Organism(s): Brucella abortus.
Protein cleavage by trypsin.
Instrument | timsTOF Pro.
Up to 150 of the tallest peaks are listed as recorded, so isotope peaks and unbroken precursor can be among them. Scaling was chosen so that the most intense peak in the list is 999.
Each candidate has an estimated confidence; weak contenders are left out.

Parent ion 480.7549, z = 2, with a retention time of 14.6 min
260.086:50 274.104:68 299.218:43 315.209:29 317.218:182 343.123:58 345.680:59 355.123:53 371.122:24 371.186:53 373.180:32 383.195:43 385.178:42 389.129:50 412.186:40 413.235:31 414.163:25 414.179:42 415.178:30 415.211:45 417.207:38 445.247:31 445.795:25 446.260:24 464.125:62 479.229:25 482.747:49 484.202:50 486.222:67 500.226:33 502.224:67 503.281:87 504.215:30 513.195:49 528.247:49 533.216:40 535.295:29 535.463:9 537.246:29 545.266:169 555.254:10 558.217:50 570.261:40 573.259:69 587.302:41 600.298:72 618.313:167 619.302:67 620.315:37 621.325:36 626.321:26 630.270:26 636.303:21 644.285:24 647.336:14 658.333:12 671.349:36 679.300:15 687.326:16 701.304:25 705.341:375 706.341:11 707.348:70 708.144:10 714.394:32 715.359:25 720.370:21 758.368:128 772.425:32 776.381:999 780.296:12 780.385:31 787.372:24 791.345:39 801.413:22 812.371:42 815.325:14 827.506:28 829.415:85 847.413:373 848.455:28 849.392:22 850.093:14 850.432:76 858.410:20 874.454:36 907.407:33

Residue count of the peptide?
The peptide has 10 residues.

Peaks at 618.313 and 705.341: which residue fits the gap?
Difference 87.028, in line with serine (S) (residue mass 87.032).

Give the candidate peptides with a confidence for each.
LAASN(deam)GELGK
Posterior probability: 0.99

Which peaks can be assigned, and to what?
776.381 = y8, 705.341 = y7, 847.413 = y9, 317.218 = y3, 618.313 = y6, 758.368 = y8-H2O, 503.281 = y5, 600.298 = y6-H2O, 274.104 = internal ASN(deam), 260.086 = internal SN(deam)G, 389.129 = internal SN(deam)GE, 415.178 = internal N(deam)GEL, 446.260 = y4, 644.285 = b7, 687.326 = y7-H2O, 706.341 = y7 M+1